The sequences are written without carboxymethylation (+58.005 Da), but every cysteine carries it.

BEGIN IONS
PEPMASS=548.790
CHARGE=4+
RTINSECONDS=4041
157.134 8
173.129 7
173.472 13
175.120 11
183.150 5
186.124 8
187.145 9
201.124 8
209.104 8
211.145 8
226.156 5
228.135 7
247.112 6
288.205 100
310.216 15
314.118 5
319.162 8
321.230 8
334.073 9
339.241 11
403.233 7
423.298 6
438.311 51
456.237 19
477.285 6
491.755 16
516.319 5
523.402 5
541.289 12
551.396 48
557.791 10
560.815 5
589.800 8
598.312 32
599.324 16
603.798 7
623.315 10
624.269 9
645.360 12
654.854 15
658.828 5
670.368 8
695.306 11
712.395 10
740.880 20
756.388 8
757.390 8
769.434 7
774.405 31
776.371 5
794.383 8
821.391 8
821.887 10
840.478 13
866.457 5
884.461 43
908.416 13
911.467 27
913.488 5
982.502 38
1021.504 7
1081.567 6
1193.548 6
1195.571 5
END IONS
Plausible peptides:
1. KPLVLCGDLNVAHEEIDLR, 99%
Mods: only the fixed ones | Elemental formula: C95H158N26O31S | Intensity explained: 72% | Source protein: DNA repair nuclease/redox regulator APEX1 (Apex1, P28352) | Neutral mass: 2191.131 Da | Order not fixed by the main ion series: K1-P2
Fragment annotation: 288.205 [y2]; 438.311 [b4]; 551.396 [b5]; 884.461 [b8]; 982.502 [y8]; 598.312 [y10²⁺]; 774.405 [y6]; 911.467 [y7]; 740.880 [y13²⁺]; 456.237 [y7²⁺]; 491.755 [y8²⁺]; 310.216 [int. PLV]; 654.854 [y11²⁺]; 645.360 [y5]; 541.289 [y9²⁺]; 175.120 [y1]; 339.241 [b3]; 821.887 [y14²⁺+i]; 334.073 [int. CGD]; 589.800 [y10-NH3²⁺]; 321.230 [b3-H2O]; 211.145 [b4-NH3²⁺]; 209.104 [int. AH]; 821.391 [y14²⁺]; 756.388 [y6-H2O]; 769.434 [b7]; 403.233 [y3]; 228.135 [int. LN]; 1081.567 [y9]; 423.298 [int. PLVL]; 516.319 [y4]; 523.402 [a5]; 226.156 [b2]; 866.457 [b8-H2O]

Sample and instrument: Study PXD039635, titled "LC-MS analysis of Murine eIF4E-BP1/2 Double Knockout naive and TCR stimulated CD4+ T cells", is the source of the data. Sample organism: Mus musculus. Sample details: material: CD4+ T cells. Protease used: trypsin. Instrument for these spectra: Orbitrap Fusion.